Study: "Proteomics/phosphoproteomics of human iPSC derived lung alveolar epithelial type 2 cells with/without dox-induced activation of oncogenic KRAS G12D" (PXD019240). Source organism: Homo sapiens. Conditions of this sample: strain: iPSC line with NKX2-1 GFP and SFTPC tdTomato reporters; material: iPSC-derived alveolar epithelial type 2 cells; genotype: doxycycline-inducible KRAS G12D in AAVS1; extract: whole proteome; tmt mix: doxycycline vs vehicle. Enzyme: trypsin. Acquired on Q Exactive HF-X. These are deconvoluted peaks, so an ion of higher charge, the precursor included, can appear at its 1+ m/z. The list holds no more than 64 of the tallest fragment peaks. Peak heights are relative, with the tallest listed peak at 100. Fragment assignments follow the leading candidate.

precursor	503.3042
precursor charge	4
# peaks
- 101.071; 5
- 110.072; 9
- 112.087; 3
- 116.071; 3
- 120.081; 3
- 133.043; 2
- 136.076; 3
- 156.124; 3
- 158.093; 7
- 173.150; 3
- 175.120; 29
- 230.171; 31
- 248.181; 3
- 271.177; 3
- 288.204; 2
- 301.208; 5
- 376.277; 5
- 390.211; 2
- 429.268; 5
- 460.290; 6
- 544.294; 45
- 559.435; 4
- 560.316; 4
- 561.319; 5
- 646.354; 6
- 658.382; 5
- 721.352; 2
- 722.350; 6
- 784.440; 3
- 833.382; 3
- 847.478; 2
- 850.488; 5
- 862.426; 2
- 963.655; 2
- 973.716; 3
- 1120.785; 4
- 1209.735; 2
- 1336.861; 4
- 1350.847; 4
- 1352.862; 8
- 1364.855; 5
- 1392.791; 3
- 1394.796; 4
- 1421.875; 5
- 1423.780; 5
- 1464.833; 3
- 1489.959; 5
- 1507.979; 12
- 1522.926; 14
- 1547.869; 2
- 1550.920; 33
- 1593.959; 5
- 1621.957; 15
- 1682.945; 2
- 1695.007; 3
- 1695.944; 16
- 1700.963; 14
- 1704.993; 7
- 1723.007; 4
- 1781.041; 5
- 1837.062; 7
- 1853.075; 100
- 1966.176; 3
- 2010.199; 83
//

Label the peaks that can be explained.
112.087: immonium R-NH3, 120.081: immonium F, 158.093: y1-NH3, 175.120: y1, 230.171: cleaved tag, 271.177: y2-NH3, 288.204: y2, 460.290: y4, 559.435: a1, 646.354: y6, 862.426: y8, 973.716: a3, 1336.861: a6, 1364.855: b6, 1421.875: b7, 1423.780: y11, 1522.926: a8, 1550.920: b8, 1593.959: a9, 1621.957: b9, 1695.007: a10, 1704.993: b10-H2O, 1723.007: b10, 2010.199: prec

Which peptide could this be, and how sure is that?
{"(tmt)-K(tmt)GK(tmt)FSEGEATLR": "99%"}